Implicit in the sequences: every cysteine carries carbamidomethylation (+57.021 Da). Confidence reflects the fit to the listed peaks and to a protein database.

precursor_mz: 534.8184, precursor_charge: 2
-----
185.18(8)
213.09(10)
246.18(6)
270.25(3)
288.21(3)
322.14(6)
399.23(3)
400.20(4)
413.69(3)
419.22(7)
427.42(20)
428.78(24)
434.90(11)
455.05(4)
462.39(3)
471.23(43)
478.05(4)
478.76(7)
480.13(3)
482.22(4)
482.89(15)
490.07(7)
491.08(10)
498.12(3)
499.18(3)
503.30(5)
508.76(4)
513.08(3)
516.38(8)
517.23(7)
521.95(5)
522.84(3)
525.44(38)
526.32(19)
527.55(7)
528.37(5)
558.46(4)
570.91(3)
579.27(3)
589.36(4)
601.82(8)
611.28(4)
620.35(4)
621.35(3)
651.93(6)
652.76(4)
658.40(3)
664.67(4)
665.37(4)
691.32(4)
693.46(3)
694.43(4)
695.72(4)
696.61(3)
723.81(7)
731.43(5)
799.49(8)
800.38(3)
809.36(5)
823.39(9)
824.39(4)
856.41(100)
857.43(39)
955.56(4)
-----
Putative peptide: IVGPIVEDVK - 0.99
Modifications: none
Monoisotopic mass: 1067.6227 Da
Cleavages seen: 6 of 9
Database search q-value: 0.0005
Protein match: histidinol dehydrogenase (KP509_29G061700, A0A8T2R976)
Species: Ceratopteris richardii
Neutral mass: 1067.622 Da
Residues whose order the peaks leave open: P4-I5, E7-D8, V9-K10
Ions assigned: 185.18: a2, 213.09: b2, 246.18: y2, 270.25: b3, 400.20: y7^2, 428.78: y8^2, 525.44: prec-18^2, 579.27: b6, 589.36: y5, 799.49: y7, 800.38: y7 M+1, 823.39: b8, 824.39: b8 M+1, 856.41: y8, 857.43: y8 M+1, 955.56: y9

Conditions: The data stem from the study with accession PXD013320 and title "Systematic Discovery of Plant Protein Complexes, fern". Sample from Ceratopteris richardii. The sample: run type: fraction series; material: frond extract; extract: native extract, size exclusion chromatography. Proteins were cut into peptides with trypsin. The spectra were recorded on Orbitrap Fusion. Expect fragment mass errors of up to 0.5 m/z.